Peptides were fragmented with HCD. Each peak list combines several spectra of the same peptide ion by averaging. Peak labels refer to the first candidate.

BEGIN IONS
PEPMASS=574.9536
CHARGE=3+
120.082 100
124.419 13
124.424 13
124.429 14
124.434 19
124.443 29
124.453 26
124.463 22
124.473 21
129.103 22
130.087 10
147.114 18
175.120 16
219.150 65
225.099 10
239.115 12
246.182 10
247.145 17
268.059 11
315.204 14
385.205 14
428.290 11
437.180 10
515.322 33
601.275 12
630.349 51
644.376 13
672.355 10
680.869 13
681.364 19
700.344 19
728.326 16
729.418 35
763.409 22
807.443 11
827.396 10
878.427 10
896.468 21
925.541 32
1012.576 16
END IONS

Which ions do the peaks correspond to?
147.114 = y1, 246.182 = y2, 728.326 = y6, 827.396 = y7, 247.145 = b2, 700.344 = b6, 896.468 = b8, 129.103 = y1-18, 130.087 = y1-17, 315.204 = y3-98, 428.290 = y4-98, 515.322 = y5-98, 630.349 = y6-98, 729.418 = y7-98, 925.541 = y9-98, 1012.576 = y10-98, 763.409 = y14-98(2+), 219.150 = a2, 672.355 = a6, 225.099 = HS internal, 239.115 = TH internal, 120.082 = imm(F)

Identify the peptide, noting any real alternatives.
- VFQTHSPVVDSIS[Phospho]VK (prob. 95%)